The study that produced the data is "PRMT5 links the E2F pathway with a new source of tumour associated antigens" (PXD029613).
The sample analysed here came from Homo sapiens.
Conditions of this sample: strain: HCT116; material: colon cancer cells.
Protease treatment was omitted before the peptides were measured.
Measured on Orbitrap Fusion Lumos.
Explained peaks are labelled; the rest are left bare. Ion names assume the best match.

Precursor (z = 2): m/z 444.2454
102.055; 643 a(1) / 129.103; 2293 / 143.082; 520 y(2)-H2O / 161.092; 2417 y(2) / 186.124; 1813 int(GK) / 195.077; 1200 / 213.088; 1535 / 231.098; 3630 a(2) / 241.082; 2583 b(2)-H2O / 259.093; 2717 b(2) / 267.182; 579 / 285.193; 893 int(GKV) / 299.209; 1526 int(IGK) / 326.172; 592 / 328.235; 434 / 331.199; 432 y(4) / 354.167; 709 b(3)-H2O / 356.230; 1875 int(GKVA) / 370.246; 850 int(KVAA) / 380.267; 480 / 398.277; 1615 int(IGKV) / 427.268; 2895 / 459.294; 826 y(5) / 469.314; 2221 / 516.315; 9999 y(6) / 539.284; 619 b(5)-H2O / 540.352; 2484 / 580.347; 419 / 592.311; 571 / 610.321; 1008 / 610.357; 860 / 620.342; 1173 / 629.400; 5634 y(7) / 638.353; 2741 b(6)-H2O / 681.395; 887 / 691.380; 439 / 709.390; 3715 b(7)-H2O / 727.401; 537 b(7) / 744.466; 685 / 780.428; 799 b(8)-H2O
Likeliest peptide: EEIGKVAAA, probability 0.99
Monoisotopic mass: 886.4760 Da
Mass error: +0.3 ppm
Cleavages seen: 5 of 8
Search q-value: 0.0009
Protein match: Dr1-associated corepressor (DRAP1, Q14919)
Residues: 25-33
Neutral mass: 886.476 Da
Order not shown by the fragments: V6-A7